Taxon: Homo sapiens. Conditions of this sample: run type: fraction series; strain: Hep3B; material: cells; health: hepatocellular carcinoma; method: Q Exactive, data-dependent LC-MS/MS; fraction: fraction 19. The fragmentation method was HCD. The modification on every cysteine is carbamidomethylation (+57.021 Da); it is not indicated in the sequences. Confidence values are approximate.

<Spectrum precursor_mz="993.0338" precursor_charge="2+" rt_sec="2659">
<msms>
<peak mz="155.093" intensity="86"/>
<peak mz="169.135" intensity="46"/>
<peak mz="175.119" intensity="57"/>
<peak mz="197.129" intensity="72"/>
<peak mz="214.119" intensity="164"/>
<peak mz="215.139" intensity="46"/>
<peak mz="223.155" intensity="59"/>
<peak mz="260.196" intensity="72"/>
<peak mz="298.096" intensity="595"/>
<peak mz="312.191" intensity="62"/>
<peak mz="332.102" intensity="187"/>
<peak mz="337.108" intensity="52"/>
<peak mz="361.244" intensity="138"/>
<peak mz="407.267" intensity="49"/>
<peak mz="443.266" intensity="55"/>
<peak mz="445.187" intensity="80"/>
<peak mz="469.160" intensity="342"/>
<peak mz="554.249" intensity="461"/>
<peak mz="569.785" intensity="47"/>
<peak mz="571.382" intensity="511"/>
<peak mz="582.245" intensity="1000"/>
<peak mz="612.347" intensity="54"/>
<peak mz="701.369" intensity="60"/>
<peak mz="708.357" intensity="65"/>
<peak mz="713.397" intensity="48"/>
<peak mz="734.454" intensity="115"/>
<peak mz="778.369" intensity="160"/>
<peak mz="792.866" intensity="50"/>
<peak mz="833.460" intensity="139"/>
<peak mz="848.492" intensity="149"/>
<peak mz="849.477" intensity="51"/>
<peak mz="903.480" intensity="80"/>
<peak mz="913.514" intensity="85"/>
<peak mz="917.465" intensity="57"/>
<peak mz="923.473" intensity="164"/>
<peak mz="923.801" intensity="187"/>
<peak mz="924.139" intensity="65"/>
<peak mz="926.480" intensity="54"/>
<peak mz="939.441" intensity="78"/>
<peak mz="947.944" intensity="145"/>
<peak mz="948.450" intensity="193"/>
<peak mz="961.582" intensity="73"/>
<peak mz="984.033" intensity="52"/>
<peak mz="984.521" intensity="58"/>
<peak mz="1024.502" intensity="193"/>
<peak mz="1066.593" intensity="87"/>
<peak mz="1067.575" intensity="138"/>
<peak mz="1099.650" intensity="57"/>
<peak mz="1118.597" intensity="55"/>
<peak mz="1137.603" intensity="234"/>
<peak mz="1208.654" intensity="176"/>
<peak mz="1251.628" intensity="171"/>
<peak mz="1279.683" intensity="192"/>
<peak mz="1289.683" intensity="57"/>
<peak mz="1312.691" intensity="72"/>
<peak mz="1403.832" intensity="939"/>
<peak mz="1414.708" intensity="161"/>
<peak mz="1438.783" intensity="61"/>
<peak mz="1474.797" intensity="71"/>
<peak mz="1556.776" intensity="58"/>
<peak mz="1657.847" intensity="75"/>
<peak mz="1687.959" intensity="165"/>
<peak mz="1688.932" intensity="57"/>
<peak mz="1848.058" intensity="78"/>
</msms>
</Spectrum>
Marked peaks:
* 169.14 = PV-CO internal
* 197.13 = PV internal
* 215.14 = LT internal
* 260.20 = y2
* 298.10 = b2
* 312.19 = PLT internal
* 332.10 = CGN internal
* 337.11 = b3-H2O
* 361.24 = y3
* 443.27 = PVFV internal
* 445.19 = CGNI internal
* 469.16 = b4
* 554.25 = a5
* 571.38 = y5
* 582.25 = b5
* 734.45 = y6
* 778.37 = b7
* 848.49 = y7
* 961.58 = y8
* 984.03 = precursor-H2O²⁺
* 984.52 = precursor-NH3²⁺
* 1024.50 = b9
* 1137.60 = b10
* 1251.63 = b11
* 1403.83 = y12
* 1414.71 = b12
* 1687.96 = y15
ID: HCGNIPVFVINYPLTLK
P(correct): 0.99
Mods: only the fixed ones
Chemical formula: C93H145N23O23S
Precursor error: -3.7 ppm
Intensity explained: 65%
Bonds covered: 10 of 16
Protein match: Asparaginyl-tRNA synthetase (NARS2, Q96I59)
Position in protein: 358-374
Protein's organism: Homo sapiens
Measured neutral mass: 1984.053 Da